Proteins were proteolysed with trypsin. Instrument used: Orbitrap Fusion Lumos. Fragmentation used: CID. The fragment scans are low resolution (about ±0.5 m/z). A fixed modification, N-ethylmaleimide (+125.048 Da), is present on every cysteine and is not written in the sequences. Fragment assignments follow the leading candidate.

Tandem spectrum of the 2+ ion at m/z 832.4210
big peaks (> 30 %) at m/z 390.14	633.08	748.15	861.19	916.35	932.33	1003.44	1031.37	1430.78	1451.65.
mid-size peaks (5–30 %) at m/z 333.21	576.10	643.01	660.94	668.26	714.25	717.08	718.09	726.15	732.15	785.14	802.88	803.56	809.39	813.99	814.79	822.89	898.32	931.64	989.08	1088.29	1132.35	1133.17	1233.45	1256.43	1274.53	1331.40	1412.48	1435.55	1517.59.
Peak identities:
  333.21 y3 +VSK
  390.14 y4 +G
  576.10 y5 +W
  633.08 y6 +G
  748.15 y7 +D
  861.19 y8 +L
  932.33 y9 +A
  1003.44 y10 +A
  1132.35 y11 +E
  1233.45 y12 +T
  1451.65 y14 +SM
  726.15 y14²⁺
  660.94 b6
  732.15 b7 +A
  916.35 b9 +AL
  1031.37 b10 +D
  1088.29 b11 +G
  1274.53 b12 +W
  1331.40 b13 +G
  1430.78 b14 +V
  1517.59 b15 +S
  643.01 b6-H2O
  714.25 b7-H2O
  785.14 b8-H2O
  898.32 b9-H2O
  1256.43 b12-H2O
  1412.48 b14-H2O
  1133.17 y11 isotope
Candidates: {"VISMTEAALDGWGVSK": "99%"}
Precursor mass error: -0.8 ppm
Matched intensity: 84%
Precursor neutral mass: 1662.827 Da